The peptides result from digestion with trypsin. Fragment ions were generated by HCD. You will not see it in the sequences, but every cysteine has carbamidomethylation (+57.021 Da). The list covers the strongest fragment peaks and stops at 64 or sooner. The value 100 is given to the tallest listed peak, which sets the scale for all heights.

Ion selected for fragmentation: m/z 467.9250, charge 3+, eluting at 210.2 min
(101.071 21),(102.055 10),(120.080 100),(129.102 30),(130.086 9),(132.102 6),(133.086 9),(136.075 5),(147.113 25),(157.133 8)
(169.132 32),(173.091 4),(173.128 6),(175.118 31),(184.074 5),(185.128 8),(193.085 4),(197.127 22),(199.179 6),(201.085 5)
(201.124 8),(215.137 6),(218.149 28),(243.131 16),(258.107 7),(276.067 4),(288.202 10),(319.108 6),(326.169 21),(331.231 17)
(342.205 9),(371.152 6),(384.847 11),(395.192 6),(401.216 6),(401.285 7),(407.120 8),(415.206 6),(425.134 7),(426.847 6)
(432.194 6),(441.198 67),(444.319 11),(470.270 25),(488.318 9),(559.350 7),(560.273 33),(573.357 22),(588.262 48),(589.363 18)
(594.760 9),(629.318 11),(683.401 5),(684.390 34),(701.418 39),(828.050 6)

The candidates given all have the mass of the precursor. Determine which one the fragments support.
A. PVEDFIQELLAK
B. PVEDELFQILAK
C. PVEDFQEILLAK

PVEDFIQELLAK, option A.

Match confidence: 99%
Peak identities: y1 147.113 | y2 218.149 | y3 331.231 | y4 444.319 | y5 573.357 | y6 701.418 | b2 197.127 | b3 326.169 | b4 441.198 | b5 588.262 | y1-H2O 129.102 | y1-NH3 130.086 | y2-NH3 201.124 | y6-H2O 683.401 | y6-NH3 684.390 | y6-H2O++ 342.205 | a2 169.132 | LA-CO internal 157.133 | LA internal 185.128 | EL-CO internal 215.137 | EL internal 243.131 | QE internal 258.107 | immonium Q 101.071 | immonium E 102.055 | immonium F 120.080